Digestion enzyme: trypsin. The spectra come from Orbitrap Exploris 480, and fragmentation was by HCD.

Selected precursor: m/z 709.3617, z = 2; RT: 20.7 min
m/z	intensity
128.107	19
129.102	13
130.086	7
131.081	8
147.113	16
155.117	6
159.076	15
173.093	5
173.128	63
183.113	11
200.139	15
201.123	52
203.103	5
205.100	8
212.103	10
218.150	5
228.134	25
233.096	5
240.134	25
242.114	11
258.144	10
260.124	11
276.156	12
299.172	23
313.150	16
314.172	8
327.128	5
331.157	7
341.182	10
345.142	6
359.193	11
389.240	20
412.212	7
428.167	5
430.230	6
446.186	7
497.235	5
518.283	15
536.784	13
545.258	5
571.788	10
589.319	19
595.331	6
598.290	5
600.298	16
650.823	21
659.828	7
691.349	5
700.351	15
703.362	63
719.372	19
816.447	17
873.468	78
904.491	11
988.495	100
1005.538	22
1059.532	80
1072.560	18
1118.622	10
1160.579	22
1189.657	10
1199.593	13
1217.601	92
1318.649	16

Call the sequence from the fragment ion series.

With m/z 709.3617 and charge 2+, the precursor has a neutral mass of 1416.709 Da.

y series, C-terminal end first, starting from the mass of water plus a proton (19.018):
y1 147.113: +128.095 = K
y2 276.156: +129.043 = E
y3 389.240: +113.084 = L/I
y4 518.283: +129.043 = E
y5 589.319: +71.036 = A
y6 703.362: +114.043 = N
y7 816.447: +113.085 = L/I
y8 873.468: +57.021 = G
y9 988.495: +115.027 = D
y10 1059.532: +71.037 = A
y11 1160.579: +101.047 = T
y12 1217.601: +57.022 = G
y13 1318.649: +101.048 = T
MH+ minus the last y ion: 99.07 = V

b ions: N-terminus first, starting mass one proton (1.007):
b2 201.123: +200.116 = a gap that fits L/I + S, or T + V (order open)
b3 258.144: +57.021 = G
b4 359.193: +101.049 = T
b5 430.230: +71.037 = A
b6 545.258: +115.028 = D

So the match is VTGTADGINAELEK, and its mass works out to 1416.710 Da. Caveat: nothing in these steps tells L from I.

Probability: 99%
Peak labels:
| m/z | ion |
|---|---|
| 147.113 | y1 |
| 276.156 | y2 |
| 389.240 | y3 |
| 518.283 | y4 |
| 589.319 | y5 |
| 703.362 | y6 |
| 816.447 | y7 |
| 873.468 | y8 |
| 988.495 | y9 |
| 1059.532 | y10 |
| 1160.579 | y11 |
| 1217.601 | y12 |
| 1318.649 | y13 |
| 659.828 | y13++ |
| 201.123 | b2 |
| 258.144 | b3 |
| 359.193 | b4 |
| 430.230 | b5 |
| 545.258 | b6 |
| 129.102 | y1-H2O |
| 130.086 | y1-NH3 |
| 571.788 | y11-H2O++ |
| 1199.593 | y12-H2O |
| 600.298 | y12-H2O++ |
| 650.823 | y13-H2O++ |
| 183.113 | b2-H2O |
| 240.134 | b3-H2O |
| 341.182 | b4-H2O |
| 173.128 | a2 |
| 700.351 | prec-H2O++ |
| 131.081 | int. TG-CO |
| 159.076 | int. TG |
| 173.093 | int. TA |
| 242.114 | int. TGT-H2O |
| 260.124 | int. TGT |
| 314.172 | int. AEL |
| 345.142 | int. GTAD |
Probably co-isolated: NLAITGKPEFQAK, charge 2, m/z 708.90; its peaks: y2 218.150, b2 228.134, b3 299.172, y6 719.372, y8 904.491, y9 1005.538, y10 1118.622, y11 1189.657